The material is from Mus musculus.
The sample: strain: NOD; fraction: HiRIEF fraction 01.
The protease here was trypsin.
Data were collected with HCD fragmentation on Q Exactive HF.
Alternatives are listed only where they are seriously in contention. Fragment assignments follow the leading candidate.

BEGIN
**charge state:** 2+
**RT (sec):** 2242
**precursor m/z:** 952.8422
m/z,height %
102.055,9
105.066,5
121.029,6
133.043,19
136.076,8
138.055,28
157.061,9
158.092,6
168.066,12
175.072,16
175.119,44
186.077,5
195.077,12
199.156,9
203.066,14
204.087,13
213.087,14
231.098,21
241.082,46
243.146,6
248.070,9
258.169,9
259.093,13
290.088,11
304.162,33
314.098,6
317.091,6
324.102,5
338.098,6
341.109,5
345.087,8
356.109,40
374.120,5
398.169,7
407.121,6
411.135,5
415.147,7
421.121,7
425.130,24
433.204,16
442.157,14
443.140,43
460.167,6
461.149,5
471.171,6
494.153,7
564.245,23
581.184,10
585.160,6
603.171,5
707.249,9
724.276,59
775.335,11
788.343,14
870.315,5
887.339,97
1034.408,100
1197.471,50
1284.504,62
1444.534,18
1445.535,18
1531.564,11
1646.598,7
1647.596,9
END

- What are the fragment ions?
  175.12 is y(1); 304.16 is y(2); 433.20 is y(3); 564.25 is y(4); 724.28 is y(5); 887.34 is y(6); 1034.41 is y(7); 1197.47 is y(8); 1284.50 is y(9); 1444.53 is y(10); 1531.56 is y(11); 1646.60 is y(12); 259.09 is b(2); 374.12 is b(3); 461.15 is b(4); 158.09 is y(1)-NH3; 707.25 is y(5)-NH3; 870.32 is y(6)-NH3; 241.08 is b(2)-H2O; 356.11 is b(3)-H2O; 443.14 is b(4)-H2O; 603.17 is b(5)-H2O; 102.06 is a(1); 231.10 is a(2); 175.07 is internal DS-CO; 203.07 is internal DS; 248.07 is internal SC[Carbamidomethyl]; 324.10 is internal YC[Carbamidomethyl]; 398.17 is internal SYF; 411.14 is internal C[Carbamidomethyl]SY; 421.12 is internal C[Carbamidomethyl]ME; 471.17 is internal FYC[Carbamidomethyl]; 133.04 is immonium C(cam); 136.08 is immonium Y; 1445.54 is y(10) isotope; 1647.60 is y(12) isotope

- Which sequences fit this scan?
  EEDSC[Carbamidomethyl]SYFYC[Carbamidomethyl]MEER
Estimated probability: 99%